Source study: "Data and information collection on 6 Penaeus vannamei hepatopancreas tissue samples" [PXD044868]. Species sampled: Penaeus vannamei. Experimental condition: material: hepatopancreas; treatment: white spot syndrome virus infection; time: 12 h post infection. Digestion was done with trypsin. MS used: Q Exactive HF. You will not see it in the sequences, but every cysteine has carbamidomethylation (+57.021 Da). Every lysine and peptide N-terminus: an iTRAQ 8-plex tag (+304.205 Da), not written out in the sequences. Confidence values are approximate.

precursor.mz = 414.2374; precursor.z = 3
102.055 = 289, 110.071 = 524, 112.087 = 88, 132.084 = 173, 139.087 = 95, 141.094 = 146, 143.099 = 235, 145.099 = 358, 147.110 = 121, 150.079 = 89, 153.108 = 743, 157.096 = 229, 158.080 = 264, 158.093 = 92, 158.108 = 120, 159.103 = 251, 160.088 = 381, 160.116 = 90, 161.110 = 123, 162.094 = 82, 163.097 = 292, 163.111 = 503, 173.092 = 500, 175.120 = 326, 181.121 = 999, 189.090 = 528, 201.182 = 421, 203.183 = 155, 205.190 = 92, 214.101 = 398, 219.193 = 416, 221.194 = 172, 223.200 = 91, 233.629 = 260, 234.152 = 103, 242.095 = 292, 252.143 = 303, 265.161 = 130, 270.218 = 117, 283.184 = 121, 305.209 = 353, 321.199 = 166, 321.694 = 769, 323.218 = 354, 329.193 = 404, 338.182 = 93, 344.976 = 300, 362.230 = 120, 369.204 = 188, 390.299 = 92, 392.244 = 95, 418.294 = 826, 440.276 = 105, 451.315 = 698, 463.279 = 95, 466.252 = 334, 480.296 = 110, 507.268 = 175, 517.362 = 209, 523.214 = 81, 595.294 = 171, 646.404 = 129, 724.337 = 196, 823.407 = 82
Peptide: LVEEHGPR, probability 99%
Modifications: only the fixed ones
Formula: C47[13C]7H89N16[15N]O16
Calculated monoisotopic mass: 1239.6878 Da
Error: +2.0 ppm
Protein: Pyruvate carboxylase (C7M84_013646, A0A3R7SN98)
Observed mass: 1239.690 Da
Identified fragments: 102.055 is imm(E); 110.071 is imm(H); 112.087 is imm(R-NH3); 158.093 is y_1-NH3+; 175.120 is y_1+; 233.629 is y_4++; 329.193 is y_3+; 390.299 is a_1+; 418.294 is b_1+; 466.252 is y_4+; 517.362 is b_2+; 595.294 is y_5+; 646.404 is b_3+; 724.337 is y_6+; 823.407 is y_7+